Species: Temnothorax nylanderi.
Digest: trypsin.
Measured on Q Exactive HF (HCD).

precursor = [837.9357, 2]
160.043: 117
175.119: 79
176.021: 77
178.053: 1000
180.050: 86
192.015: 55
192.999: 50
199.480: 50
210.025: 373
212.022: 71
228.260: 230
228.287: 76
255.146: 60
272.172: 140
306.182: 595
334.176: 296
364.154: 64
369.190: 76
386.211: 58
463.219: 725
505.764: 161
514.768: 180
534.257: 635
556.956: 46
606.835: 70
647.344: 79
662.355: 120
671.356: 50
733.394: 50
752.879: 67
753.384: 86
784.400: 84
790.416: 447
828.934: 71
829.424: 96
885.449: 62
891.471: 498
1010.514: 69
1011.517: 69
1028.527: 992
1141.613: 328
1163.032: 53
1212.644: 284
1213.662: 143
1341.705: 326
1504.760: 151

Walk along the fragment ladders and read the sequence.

Precursor m/z 837.9357 at 2+ works out to 1673.857 Da neutral mass.

Here is the y series, read from the C-terminus and starting from water plus a proton (19.018):
y1 175.119: +156.101 = R
y2 272.172: +97.053 = P
y3 386.211: +114.039 = N
y5 662.355: +276.144 = a gap that may be L/I + Y (this step gives no order)
y6 733.394: +71.039 = A
y7 790.416: +57.022 = G
y8 891.471: +101.055 = T
y9 1028.527: +137.056 = H
y10 1141.613: +113.086 = L/I
y11 1212.644: +71.031 = A
y12 1341.705: +129.061 = E
y13 1504.760: +163.055 = Y
From the final y ion to the full peptide (MH+): 170.10 = L/I with the terminal +57.02

Reading the b ions from the N-terminus, with a proton (1.007) as the start:
b 334.176: +333.169 = residues left unassigned
b 463.219: +129.043 = E
b 534.257: +71.038 = A
b 647.344: +113.087 = L/I
b 784.400: +137.056 = H
b 885.449: +101.049 = T

Combined: (+57.02)-LYEALHTGA[276.144 Da]NPR. These steps give only the mass of each gap. L = Leu or Ile.

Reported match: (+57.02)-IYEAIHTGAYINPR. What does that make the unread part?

- YI: calculated 276.147, observed 276.144
Calculated mass 1673.853 Da; observed 1673.857 Da.

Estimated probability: 90%
Peak annotations: 175.119 -> y1+, 255.146 -> y2-NH3+, 272.172 -> y2+, 306.182 -> a2+, 334.176 -> b2+, 364.154 -> YEA internal, 369.190 -> y3-NH3+, 386.211 -> y3+, 463.219 -> b3+, 505.764 -> y9-H2O++, 514.768 -> y9++, 534.257 -> b4+, 606.835 -> y11++, 647.344 -> b5+, 662.355 -> y5+, 671.356 -> y12++, 733.394 -> y6+, 752.879 -> y13++, 753.384 -> y13++ M+1, 784.400 -> b6+, 790.416 -> y7+, 828.934 -> prec-H2O++, 829.424 -> prec-NH3++, 885.449 -> b7+, 891.471 -> y8+, 1010.514 -> y9-H2O+, 1011.517 -> y9-H2O+ M+1, 1028.527 -> y9+, 1141.613 -> y10+, 1212.644 -> y11+, 1341.705 -> y12+, 1504.760 -> y13+